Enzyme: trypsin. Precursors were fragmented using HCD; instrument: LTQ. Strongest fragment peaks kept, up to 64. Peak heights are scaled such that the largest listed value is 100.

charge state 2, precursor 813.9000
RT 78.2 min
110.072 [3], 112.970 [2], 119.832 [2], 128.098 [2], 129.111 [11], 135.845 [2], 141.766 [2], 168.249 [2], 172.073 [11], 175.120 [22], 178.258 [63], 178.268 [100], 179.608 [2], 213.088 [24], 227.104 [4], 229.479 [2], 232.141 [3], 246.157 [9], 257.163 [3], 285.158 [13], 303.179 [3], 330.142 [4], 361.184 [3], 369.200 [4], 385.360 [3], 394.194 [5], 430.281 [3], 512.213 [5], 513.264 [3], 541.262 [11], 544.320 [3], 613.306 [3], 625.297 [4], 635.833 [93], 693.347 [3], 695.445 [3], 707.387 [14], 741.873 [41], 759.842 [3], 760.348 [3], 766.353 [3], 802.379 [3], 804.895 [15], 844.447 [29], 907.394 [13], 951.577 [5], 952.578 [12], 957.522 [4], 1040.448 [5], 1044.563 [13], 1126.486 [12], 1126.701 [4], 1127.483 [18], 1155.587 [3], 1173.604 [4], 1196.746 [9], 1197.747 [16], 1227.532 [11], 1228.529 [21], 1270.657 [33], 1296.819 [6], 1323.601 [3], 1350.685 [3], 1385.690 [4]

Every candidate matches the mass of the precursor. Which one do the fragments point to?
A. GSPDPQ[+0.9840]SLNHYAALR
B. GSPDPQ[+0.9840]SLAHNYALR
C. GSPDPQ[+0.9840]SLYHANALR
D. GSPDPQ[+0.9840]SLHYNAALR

D fits best. Count of matched b and y ions: 11 for A, 10 for B, 11 for C and 13 for D.

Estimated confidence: 99%
Assignments:
635.833  y(11)^2+
741.873  y(13)^2+
1270.657  y(11)
844.447  y(7)
175.120  y(1)
804.895  prec-18^2+
707.387  y(6)
1044.563  y(9)
957.522  y(8)
1385.690  y(12)
1173.604  y(10)
430.281  y(4)
544.320  y(5)
693.347  y(12)^2+
110.072  Imm-H
1155.587  y(10)-18